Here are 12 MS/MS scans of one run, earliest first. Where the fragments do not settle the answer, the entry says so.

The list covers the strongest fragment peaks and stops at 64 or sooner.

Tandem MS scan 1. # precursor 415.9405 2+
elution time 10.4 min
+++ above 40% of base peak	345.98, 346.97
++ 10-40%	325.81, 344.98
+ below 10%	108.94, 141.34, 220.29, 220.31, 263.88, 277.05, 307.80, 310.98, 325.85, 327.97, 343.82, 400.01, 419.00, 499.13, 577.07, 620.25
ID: not identified

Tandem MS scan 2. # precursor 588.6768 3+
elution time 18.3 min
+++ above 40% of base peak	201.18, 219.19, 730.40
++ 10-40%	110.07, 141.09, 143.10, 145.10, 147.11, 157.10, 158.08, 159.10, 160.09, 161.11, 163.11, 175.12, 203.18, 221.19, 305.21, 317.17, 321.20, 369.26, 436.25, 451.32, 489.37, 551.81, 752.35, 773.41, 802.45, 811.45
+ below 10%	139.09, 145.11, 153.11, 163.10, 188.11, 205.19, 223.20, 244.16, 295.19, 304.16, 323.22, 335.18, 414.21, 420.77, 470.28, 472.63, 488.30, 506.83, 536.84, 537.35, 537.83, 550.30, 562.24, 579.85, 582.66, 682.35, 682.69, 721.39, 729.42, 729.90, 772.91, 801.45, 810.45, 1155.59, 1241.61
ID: (+304.21)-MNSDEK(+304.21)K(+304.21)
Certainty: 50%
Runners-up: -
Fragment assignments: tag ion 305.21 | b1 436.25 | y1 451.32 | y3^2 506.83 | b2 550.30 | precursor-H2O^3 582.66 | b4 752.35

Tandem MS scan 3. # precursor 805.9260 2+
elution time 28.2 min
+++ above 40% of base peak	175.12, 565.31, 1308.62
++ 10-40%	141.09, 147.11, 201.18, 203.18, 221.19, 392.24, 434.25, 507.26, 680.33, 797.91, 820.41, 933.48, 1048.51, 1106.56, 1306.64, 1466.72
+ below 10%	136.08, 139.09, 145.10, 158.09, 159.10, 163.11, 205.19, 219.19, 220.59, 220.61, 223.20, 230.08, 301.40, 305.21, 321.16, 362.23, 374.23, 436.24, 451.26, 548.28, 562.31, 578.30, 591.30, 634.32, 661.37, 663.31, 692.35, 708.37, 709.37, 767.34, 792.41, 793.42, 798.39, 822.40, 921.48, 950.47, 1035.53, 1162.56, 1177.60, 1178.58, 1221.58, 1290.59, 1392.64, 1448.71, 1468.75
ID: (+304.21)-EQVQNSAFVER
Certainty: 85%
Runners-up: -
Mods: an iTRAQ 8-plex tag on the N-terminus
Fragment assignments: y1-NH3 158.09 | y1 175.12 | b1 434.25 | b2 562.31 | b3 661.37 | y6 708.37 | y7 822.40 | y8 950.47 | y10 1177.60

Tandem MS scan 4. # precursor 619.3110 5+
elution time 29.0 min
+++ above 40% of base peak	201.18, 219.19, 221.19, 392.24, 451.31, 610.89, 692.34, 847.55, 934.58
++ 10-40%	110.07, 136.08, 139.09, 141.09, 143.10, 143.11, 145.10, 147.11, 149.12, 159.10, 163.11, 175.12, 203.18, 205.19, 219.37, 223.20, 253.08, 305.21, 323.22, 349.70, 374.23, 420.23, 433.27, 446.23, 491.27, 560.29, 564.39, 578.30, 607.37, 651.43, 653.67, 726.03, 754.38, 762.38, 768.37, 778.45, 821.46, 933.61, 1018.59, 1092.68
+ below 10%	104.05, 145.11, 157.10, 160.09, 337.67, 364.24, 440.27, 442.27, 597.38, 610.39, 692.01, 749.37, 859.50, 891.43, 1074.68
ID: none found

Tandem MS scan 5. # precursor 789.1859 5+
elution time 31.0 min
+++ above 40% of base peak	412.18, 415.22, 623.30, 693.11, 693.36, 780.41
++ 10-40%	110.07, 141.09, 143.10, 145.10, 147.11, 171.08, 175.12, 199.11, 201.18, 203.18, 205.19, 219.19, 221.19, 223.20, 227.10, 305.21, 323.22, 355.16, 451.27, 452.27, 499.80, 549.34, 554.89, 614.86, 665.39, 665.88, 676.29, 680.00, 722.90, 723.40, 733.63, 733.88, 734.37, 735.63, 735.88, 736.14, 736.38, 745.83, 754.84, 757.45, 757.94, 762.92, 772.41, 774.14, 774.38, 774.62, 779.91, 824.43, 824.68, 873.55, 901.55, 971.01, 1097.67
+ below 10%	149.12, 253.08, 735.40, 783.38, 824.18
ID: unidentified

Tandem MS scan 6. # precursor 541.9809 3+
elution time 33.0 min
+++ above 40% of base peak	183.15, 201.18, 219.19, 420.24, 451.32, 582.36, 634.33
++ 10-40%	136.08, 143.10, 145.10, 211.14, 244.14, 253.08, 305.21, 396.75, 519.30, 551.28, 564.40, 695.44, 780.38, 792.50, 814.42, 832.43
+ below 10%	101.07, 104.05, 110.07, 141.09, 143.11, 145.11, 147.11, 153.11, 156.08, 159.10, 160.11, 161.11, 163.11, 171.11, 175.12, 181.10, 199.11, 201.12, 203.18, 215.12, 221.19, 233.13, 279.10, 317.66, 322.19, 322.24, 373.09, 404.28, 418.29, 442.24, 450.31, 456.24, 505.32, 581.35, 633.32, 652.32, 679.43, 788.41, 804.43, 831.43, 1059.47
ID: (+304.21)-DVDPTPIMK(+304.21)
Certainty: 98%
Runners-up: -
Mods: an iTRAQ 8-plex tag on the N-terminus and an iTRAQ 8-plex tag on K9
Fragment assignments: imm(M) 104.05 | int(PT-CO) 171.11 | int(PT-H2O) 181.10 | int(PI-CO) 183.15 | int(PT) 199.11 | int(PI) 211.14 | tag ion 305.21 | y4^2 396.75 | b1 420.24 | y1 451.32 | b2 519.30 | y2 582.36 | b3 634.33 | y3 695.44 | y4 792.50 | a5 804.43 | b5-H2O 814.42 | b5 832.43

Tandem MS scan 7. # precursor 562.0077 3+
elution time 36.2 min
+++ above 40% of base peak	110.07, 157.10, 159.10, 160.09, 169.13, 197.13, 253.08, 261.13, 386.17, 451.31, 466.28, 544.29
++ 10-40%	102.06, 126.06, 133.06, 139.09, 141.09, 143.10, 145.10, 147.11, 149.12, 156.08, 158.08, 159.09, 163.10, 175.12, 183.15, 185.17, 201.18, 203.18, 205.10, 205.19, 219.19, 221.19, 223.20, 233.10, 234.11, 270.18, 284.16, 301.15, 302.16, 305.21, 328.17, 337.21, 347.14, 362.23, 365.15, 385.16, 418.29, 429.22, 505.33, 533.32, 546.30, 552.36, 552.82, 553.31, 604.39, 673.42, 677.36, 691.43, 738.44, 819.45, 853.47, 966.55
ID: (+304.21)-SLVSLTAEQK(+304.21)
Certainty: 35%
Runners-up: -
Fragment assignments: imm(E) 102.06 | y1 451.31 | b2 505.33 | b3 604.39 | b4-H2O 673.42 | b4 691.43

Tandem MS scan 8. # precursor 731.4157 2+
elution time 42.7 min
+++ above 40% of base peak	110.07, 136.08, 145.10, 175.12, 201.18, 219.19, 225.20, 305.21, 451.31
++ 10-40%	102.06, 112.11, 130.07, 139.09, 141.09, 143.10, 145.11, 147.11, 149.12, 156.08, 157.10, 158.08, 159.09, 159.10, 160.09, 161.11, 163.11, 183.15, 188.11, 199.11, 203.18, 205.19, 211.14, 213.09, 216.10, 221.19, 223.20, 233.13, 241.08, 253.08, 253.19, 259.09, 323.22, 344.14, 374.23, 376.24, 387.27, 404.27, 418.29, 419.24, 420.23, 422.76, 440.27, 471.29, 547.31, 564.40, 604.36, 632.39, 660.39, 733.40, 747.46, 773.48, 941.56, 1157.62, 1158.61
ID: (+304.21)-LADEFMK(+304.21)
Certainty: 35%
Runners-up: -
Fragment assignments: imm(E) 102.06 | b1 418.29 | y1 451.31 | b3 604.36 | b4 733.40

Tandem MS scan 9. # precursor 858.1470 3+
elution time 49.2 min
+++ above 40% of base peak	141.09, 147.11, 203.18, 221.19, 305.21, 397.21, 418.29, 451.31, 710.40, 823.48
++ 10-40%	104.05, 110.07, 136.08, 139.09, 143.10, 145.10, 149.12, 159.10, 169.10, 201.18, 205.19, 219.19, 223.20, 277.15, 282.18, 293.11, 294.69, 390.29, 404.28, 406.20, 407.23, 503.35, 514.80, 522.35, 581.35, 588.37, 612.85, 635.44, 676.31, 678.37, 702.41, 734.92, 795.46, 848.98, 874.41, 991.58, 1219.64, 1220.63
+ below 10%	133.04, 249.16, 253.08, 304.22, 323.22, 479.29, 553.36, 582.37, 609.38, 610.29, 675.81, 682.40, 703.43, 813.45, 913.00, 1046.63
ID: (+304.21)-VVSLGQSAISETSTIGESAK(+304.21)
Certainty: 80%
Runners-up: -
Fragment assignments: b1 404.28 | y1 451.31 | b2 503.35 | y2 522.35 | y3 609.38 | y5 795.46 | y7-H2O 991.58

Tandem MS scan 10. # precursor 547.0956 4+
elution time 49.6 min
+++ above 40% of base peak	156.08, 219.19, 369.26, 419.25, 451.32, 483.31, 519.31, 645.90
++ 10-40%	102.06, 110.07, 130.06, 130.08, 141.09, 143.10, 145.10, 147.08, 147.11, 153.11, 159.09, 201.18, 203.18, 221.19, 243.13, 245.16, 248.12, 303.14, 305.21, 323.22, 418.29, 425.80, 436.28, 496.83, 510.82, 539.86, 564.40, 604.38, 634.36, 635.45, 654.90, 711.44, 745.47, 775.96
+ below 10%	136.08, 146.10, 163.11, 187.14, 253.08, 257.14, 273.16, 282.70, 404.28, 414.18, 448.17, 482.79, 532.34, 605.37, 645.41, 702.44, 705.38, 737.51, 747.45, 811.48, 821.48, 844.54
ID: (+304.21)-IK(+304.21)DLETLEALK(+304.21)
Certainty: 99%
Runners-up: -
Mods: an iTRAQ 8-plex tag on the N-terminus, an iTRAQ 8-plex tag on K2 and an iTRAQ 8-plex tag on K11
Fragment assignments: imm(E) 102.06 | y2^2 282.70 | b1 418.29 | b2^2 425.80 | y1 451.32 | b3^2 483.31 | b4^2 539.86 | y2 564.40 | b5^2 604.38 | b6-H2O^2 645.90 | b6^2 654.90 | b7-H2O^2 702.44 | b7^2 711.44 | y4-NH3 747.45 | b8^2 775.96 | b9^2 811.48

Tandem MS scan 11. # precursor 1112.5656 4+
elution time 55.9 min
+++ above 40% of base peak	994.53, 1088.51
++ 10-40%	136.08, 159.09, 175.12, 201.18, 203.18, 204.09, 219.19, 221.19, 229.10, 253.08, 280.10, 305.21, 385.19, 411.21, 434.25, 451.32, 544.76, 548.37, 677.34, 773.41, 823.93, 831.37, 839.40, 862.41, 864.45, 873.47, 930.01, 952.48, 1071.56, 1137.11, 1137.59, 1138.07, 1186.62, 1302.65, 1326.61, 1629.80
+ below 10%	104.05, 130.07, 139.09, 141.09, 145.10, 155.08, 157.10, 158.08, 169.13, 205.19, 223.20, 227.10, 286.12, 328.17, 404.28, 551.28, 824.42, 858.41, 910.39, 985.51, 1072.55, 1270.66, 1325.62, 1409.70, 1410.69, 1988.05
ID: (+304.21)-EAGLELREDIDTVLEPGMVVSMEPMVTIPEGQPGAGGYR
Certainty: 90%
Runners-up: -
Mods: an iTRAQ 8-plex tag on the N-terminus
Fragment assignments: imm(M) 104.05 | imm(Y) 136.08 | int(PG) 155.08 | y1 175.12 | int(EP) 227.10 | int(PGM) 286.12 | int(PMV) 328.17 | int(PGMV) 385.19 | b1 434.25 | y11^2 544.76 | y7 677.34 | b11^2 773.41 | b12^2 823.93 | y9 862.41 | b13-H2O^2 864.45 | b13^2 873.47 | b14^2 930.01 | b15^2 994.53 | b17^2 1071.56 | y11 1088.51 | b19^2 1186.62 | b21-H2O^2 1270.66 | y13 1302.65 | b23^2 1409.70 | y16 1629.80 | b15 1988.05

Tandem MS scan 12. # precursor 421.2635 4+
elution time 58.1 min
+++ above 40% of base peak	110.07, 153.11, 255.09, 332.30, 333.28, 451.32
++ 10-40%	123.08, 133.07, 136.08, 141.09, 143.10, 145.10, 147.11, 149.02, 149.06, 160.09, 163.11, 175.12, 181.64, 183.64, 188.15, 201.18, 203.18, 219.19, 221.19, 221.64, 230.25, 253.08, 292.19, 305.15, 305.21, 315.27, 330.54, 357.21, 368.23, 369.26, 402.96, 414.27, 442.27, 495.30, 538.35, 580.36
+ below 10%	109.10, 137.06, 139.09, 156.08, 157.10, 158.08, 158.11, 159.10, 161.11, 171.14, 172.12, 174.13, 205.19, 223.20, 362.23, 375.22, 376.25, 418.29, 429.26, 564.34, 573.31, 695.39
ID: unidentified

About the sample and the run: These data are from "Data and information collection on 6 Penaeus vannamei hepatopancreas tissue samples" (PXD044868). The sample comes from Penaeus vannamei. Conditions of this sample: material: hepatopancreas; treatment: white spot syndrome virus infection; time: 12 h post infection. Proteolysis was carried out with trypsin. Instrument = Q Exactive HF.